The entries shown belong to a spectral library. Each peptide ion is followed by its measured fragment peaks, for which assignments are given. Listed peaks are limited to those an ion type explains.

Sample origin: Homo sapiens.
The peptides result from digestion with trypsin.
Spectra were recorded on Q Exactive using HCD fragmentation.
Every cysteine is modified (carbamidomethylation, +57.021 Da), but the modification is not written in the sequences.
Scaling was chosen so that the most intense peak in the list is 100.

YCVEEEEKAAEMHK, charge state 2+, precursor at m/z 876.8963
<pre>
* 129.104 <14> [y1-H2O]
* 136.077 <41> [imm. Y]
* 147.113 <12> [y1]
* 266.165 <16> [y2-H2O]
* 284.175 <32> [y2]
* 296.110 <16> [a2]
* 324.104 <100> [b2]
* 389.153 <11> [int CVE]
* 415.217 <23> [y3]
* 423.174 <23> [b3]
* 544.268 <11> [y4]
* 552.218 <15> [b4]
* 615.300 <20> [y5]
* 669.299 <30> [y6-NH3]
* 669.788 <16> [b11²⁺]
* 686.337 <31> [y6]
* 715.347 <23> [y12²⁺]
* 795.361 <27> [y13²⁺]
* 814.431 <23> [y7]
* 867.886 <26> [precursor-H2O²⁺]
* 868.377 <41> [precursor-NH3²⁺]
* 943.479 <23> [y8]
* 1072.521 <27> [y9]
* 1184.535 <12> [y10-NH3]
* 1201.569 <36> [y10]
* 1312.602 <12> [y11-H2O]
* 1338.562 <20> [b11]
</pre>
How sure: high, 99%